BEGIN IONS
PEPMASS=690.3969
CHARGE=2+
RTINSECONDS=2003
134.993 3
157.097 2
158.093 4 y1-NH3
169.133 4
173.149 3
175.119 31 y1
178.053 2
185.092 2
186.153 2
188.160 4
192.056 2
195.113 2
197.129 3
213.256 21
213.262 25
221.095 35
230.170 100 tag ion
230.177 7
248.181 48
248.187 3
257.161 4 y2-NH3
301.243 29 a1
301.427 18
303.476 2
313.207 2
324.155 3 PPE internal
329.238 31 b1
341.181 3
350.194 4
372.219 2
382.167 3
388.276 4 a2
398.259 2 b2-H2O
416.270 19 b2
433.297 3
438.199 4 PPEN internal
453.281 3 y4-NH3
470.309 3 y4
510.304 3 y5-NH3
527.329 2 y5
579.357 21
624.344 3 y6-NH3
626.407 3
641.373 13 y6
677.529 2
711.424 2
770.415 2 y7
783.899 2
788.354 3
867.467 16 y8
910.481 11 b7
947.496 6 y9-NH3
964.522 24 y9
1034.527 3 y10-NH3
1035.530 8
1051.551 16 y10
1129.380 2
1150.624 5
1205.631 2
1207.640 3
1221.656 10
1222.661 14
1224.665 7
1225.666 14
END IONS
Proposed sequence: (+229.16)-VSPPENGPVVR, high
PTMs: a TMT 6/10/11-plex tag on the N-terminus; Chemical formula: C58[13C]4H103N16[15N]O18; Monoisotopic mass: 1378.7772 Da; Share of listed intensity explained: 52%; Backbone bonds with an ion: 8 of 10; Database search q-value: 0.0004; Organism: Mus musculus; Precursor neutral mass: 1378.779 Da; Order taken from the database: P8-V10

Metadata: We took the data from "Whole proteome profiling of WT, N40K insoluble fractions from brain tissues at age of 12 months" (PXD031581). The sample material stems from Mus musculus. Protease for the digest: trypsin. Note that the data were acquired on Q Exactive HF with HCD fragmentation.